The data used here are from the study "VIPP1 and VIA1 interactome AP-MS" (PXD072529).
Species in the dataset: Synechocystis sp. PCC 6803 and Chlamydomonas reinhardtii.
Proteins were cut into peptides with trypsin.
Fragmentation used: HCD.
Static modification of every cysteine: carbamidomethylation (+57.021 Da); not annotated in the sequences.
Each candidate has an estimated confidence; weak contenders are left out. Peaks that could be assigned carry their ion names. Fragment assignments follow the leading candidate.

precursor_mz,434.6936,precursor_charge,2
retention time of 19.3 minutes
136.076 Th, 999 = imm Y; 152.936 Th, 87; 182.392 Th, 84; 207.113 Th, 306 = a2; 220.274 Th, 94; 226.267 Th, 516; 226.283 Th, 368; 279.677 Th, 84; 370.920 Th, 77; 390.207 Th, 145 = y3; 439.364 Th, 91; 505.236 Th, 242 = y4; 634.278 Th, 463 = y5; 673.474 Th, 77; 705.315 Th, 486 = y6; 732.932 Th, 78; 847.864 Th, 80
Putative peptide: YAEDQSR
Reliability: confident, 99%
Mods: none
Mass error: +0.4 ppm
Matched intensity: 62%
Bonds covered: 4 of 6
Source protein: Uncharacterized protein (CHLRE_16g677000v5, A0A2K3CVB0)
Location: 633-639
Organism: Chlamydomonas reinhardtii
Order taken from the database: Q5-R7